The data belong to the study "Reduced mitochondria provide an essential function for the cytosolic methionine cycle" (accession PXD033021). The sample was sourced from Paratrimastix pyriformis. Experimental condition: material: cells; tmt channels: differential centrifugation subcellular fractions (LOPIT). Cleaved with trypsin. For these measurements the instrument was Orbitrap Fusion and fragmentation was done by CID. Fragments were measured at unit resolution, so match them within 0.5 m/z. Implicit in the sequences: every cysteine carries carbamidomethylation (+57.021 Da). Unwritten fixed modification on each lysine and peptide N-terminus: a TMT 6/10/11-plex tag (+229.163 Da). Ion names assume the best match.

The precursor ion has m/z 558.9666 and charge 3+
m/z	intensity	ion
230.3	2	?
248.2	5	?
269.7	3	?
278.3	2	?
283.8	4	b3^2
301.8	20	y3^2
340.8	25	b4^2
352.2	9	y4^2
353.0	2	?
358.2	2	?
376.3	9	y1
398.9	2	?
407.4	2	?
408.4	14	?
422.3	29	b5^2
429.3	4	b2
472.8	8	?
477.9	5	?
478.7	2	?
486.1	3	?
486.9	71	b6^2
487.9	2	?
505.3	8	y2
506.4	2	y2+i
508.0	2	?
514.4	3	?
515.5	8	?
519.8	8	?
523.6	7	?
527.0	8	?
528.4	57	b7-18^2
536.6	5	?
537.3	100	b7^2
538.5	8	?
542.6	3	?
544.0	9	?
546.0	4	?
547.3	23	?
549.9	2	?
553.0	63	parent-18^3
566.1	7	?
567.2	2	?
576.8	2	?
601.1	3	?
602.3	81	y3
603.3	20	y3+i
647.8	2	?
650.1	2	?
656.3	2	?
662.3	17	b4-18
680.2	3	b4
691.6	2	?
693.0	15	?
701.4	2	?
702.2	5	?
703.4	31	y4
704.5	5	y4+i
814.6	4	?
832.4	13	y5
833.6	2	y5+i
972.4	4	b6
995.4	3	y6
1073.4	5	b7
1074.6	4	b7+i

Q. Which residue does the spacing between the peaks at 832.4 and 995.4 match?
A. Difference 163.0, in line with tyrosine (Y) (residue mass 163.1).

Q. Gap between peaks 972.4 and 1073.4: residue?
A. Subtraction gives 101.0, which matches the residue mass of threonine (T) (101.0).

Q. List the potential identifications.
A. QAHNYETPEK
Probability: 0.99

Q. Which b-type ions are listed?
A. b2, b3, b4, b5, b6 and b7.

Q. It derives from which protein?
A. glutamine--fructose-6-phosphate transaminase (isomerizing) (PAPYR_7216, A0ABQ8UDD4), residues 62 to 71.